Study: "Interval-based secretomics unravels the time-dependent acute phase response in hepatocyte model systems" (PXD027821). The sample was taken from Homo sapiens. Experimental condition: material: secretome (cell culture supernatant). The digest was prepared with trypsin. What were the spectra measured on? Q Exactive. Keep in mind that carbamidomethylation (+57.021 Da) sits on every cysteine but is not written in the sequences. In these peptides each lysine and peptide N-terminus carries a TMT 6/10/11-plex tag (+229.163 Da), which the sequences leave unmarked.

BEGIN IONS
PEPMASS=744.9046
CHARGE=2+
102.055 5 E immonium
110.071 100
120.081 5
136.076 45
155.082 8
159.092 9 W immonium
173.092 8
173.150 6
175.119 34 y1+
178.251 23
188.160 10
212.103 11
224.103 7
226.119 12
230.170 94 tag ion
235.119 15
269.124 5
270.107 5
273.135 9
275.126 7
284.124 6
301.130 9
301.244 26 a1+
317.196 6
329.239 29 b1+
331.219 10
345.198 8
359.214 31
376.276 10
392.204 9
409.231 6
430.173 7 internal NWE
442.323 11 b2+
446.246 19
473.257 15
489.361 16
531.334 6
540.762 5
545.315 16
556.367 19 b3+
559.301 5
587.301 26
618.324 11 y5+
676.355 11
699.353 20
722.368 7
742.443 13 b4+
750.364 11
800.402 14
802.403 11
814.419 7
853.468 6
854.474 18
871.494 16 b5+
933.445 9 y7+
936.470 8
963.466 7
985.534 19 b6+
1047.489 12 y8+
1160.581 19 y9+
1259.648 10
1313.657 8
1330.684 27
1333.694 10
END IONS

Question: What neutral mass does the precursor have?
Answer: That works out to 1487.795 Da: (m/z − 1.00728) × 2.

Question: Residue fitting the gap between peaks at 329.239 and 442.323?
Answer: The residue matching the gap of 113.084 is leucine or isoleucine (L/I), residue mass 113.084.

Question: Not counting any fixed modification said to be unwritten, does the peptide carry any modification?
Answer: No.

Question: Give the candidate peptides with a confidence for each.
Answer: VINWENVTER (confidence 99%)

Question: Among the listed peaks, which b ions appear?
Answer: b1, b2, b3, b4, b5 and b6.

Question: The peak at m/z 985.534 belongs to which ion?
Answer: Ion b6+ is the peak at m/z 985.534: the first 6 residues (VINWEN), charge 1+.